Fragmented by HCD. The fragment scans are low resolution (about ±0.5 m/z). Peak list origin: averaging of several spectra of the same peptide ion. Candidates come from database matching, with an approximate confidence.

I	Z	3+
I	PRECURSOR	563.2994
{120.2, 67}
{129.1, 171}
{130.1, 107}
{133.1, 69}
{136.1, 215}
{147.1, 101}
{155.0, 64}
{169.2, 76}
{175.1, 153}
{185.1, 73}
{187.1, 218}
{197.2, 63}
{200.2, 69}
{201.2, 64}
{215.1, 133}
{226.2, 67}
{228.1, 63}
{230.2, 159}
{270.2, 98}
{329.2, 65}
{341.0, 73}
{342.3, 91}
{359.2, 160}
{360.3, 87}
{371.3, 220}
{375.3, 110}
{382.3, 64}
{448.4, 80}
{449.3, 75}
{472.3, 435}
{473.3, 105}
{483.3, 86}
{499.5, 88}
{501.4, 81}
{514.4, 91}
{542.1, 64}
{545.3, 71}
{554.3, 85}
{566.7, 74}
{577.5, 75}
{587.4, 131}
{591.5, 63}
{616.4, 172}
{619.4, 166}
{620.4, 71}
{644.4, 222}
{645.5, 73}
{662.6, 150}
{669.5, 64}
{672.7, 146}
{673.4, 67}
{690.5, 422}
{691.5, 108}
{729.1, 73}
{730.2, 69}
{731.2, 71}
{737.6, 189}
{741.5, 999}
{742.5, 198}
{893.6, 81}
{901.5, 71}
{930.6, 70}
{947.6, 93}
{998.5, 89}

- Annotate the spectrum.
  175.1 y1 +R
359.2 y3 +PS
472.3 y4 +L
587.4 y5 +D
644.4 y6 +G
741.5 y7 +P
371.3 y7^2
901.5 y8 +C[+57.0215]
998.5 y9 +P
619.4 b5
690.5 b6 +A
947.6 b8 +PC[+57.0215]
342.3 y3-17
930.6 b8-17
591.5 a5
136.1 Imm-Y
473.3 y4 M+1
620.4 b5 M+1
645.5 y6 M+1
691.5 b6 M+1
742.5 y7 M+1

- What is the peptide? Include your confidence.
  KLTYIAPC[+57.0215]PGDLPSR
Probability correct: 0.99
Runners-up: none